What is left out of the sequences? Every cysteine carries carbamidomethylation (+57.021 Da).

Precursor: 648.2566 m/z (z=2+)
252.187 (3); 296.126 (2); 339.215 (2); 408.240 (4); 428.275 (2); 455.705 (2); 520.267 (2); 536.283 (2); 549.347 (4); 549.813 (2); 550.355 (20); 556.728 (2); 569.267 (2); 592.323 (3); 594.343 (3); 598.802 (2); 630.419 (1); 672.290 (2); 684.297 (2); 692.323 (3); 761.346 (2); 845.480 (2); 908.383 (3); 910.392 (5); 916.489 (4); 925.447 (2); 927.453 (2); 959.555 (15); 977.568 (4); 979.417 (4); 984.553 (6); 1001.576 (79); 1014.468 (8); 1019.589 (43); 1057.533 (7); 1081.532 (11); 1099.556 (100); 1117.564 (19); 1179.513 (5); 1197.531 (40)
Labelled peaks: 428.275 is y3 +PRR; 692.323 is y5 +PS[+79.9663]; 594.343 is y5-H3PO4; 761.346 is y6-H3PO4; 339.215 is b3-H3PO4
Best hit: LS[+79.9663]RS[+79.9663]PS[+79.9663]PRR (0.80); alternatively anything else (0.20)
Measured neutral mass: 1294.499 Da

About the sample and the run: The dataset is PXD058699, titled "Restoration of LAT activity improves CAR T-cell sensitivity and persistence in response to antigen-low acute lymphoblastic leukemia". Organism of origin: Homo sapiens. enzyme=trypsin. The instrument in this experiment was Q Exactive HF-X. Fragment peaks have been charge-reduced to 1+ wherever their charge could be determined.